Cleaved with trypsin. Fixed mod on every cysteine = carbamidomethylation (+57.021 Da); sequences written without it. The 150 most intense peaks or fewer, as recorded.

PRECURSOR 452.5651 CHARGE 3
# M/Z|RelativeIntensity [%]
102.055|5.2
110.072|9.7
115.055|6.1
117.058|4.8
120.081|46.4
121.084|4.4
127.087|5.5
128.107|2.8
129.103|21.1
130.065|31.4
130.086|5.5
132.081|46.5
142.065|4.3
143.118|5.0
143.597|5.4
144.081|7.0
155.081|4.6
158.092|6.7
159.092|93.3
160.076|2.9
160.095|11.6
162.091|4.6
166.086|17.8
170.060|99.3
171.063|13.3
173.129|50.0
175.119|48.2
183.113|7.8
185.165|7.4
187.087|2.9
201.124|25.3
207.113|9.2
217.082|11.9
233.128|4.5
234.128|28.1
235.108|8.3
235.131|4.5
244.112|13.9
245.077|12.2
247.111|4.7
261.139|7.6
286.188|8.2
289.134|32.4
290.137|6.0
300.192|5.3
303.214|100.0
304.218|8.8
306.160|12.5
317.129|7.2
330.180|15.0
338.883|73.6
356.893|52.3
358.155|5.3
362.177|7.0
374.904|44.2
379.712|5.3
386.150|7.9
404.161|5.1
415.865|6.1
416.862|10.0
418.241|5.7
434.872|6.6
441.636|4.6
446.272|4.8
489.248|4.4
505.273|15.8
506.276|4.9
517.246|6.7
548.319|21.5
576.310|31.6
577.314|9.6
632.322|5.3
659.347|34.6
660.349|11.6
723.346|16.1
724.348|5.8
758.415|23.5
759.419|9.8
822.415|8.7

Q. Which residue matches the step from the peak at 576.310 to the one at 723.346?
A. gap=147.036; residue=methionine (M) with oxidation; residue mass=147.035

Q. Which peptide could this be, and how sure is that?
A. WFSIVM[Oxidation]ASDKR
How sure: 0.99

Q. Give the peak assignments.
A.
120.081  immonium F
121.084  immonium F isotope
143.597  y2-NH3++
158.092  y1-NH3
159.092  immonium W
160.095  immonium W isotope
175.119  y1
286.188  y2-NH3
300.192  int. SIV
303.214  y2
304.218  y2 isotope
306.160  a2
362.177  y6++
418.241  y3
505.273  y4
506.276  y4 isotope
576.310  y5
577.314  y5 isotope
659.347  y6-CH4SO
660.349  y6-CH4SO isotope
723.346  y6
724.348  y6 isotope
758.415  y7-CH4SO
759.419  y7-CH4SO isotope
822.415  y7

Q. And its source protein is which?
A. Lipocalin/cytosolic fatty-acid binding domain-containing protein (A0ABK0L668), residues 38 to 48; number of other genes with the same peptide: 4.

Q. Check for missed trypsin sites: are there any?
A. The sequence shows 1: after K10.